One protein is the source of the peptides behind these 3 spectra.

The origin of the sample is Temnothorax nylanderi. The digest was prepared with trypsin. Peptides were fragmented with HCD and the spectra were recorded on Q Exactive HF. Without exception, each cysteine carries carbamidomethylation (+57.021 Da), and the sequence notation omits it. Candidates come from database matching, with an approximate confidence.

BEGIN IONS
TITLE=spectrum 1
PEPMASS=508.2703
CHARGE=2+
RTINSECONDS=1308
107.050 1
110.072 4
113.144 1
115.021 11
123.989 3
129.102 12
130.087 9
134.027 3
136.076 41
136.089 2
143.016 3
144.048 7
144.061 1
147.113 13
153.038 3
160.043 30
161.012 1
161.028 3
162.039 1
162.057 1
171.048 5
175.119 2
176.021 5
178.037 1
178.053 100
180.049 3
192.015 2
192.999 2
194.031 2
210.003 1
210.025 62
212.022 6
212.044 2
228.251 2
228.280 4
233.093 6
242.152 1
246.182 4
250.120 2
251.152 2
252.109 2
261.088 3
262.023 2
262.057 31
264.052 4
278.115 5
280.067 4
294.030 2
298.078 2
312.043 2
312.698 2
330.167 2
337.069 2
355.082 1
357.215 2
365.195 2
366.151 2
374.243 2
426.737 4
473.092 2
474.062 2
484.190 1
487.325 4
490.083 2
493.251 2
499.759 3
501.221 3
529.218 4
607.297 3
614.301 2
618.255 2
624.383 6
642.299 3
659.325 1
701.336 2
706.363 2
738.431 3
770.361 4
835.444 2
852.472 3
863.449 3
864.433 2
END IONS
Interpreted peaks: imm. H = 110.072 | y1-H2O = 129.102 | y1-NH3 = 130.087 | imm. Y = 136.076 | y1 = 147.113 | y2 = 246.182 | a2 = 250.120 | b2-NH3 = 261.088 | b2 = 278.115 | y5++ = 312.698 | y3-NH3 = 357.215 | internal NHL = 365.195 | internal NNH = 366.151 | y3 = 374.243 | y7++ = 426.737 | y4 = 487.325 | internal NHLQ = 493.251 | prec-NH3++ = 499.759 | a4 = 501.221 | b4 = 529.218 | y5 = 624.383 | b5 = 642.299 | y6 = 738.431 | b6 = 770.361 | y7-NH3 = 835.444 | y7 = 852.472
ID: YNNHLQVK
Posterior probability: 0.99
Other contenders: n/a

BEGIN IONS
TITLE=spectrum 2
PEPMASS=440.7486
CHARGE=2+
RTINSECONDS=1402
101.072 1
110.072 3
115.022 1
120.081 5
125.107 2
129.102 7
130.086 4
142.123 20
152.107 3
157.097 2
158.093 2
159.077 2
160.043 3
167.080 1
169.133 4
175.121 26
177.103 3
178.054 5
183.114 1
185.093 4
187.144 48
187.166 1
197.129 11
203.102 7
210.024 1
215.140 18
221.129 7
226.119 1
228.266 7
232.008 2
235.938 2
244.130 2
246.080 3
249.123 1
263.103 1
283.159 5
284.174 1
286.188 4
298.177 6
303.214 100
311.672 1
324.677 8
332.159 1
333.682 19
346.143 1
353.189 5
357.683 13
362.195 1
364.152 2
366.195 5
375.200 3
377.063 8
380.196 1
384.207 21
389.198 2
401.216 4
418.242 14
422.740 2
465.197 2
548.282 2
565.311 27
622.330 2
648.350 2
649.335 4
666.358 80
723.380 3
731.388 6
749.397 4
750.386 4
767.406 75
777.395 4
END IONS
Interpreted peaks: imm. F = 120.081 | y1-NH3 = 158.093 | y1 = 175.121 | internal TT-H2O = 185.093 | a2 = 187.144 | b2-H2O = 197.129 | internal TT = 203.102 | b2 = 215.140 | internal TF-CO = 221.129 | internal DK = 244.130 | internal TF = 249.123 | internal FD = 263.103 | y4++ = 283.159 | y2-NH3 = 286.188 | b3-H2O = 298.177 | y2 = 303.214 | y5-H2O++ = 324.677 | y5++ = 333.682 | internal TFD-H2O = 346.143 | internal TFD = 364.152 | y6-H2O++ = 375.200 | y6++ = 384.207 | y3-NH3 = 401.216 | y3 = 418.242 | internal TTFD = 465.197 | y4-NH3 = 548.282 | y4 = 565.311 | y5-H2O = 648.350 | y5-NH3 = 649.335 | y5 = 666.358 | y6-H2O = 749.397 | y6-NH3 = 750.386 | y6 = 767.406
ID: ITTFDKR
Posterior probability: 0.99
Other contenders: n/a

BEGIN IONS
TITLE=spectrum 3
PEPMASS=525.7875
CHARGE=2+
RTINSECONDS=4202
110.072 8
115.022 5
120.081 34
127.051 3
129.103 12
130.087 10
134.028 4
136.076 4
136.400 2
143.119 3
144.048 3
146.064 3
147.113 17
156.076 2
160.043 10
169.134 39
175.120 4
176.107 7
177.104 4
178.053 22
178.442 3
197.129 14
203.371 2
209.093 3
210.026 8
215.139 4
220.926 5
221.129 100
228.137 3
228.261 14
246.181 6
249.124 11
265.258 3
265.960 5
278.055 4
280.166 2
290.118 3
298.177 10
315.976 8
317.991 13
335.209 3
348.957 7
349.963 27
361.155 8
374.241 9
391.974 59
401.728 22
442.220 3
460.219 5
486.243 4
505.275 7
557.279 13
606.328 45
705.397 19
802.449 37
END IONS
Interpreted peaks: imm. F = 120.081 | y1-H2O = 129.103 | y1-NH3 = 130.087 | y1 = 147.113 | internal PV-CO = 169.134 | internal PV = 197.129 | a2 = 221.129 | y2 = 246.181 | b2 = 249.124 | internal PVT-H2O = 280.166 | internal TMG = 290.118 | internal PVT = 298.177 | internal TMGA = 361.155 | y4 = 374.241 | y8++ = 401.728 | y5 = 505.275 | internal PVTMGA = 557.279 | y6 = 606.328 | y7 = 705.397 | y8 = 802.449
ID: TFPVTMGAVK
Posterior probability: 0.99
Other contenders: n/a

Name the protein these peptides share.
Vitellogenin-2-like (LOC112466671, A0A6J1R8W1, Temnothorax curvispinosus).

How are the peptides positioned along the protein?
ITTFDKR (321-327), TFPVTMGAVK (328-337), YNNHLQVK (392-399).

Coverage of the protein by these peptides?
The sequence coverage is 25 of 670 residues, equal to 4%.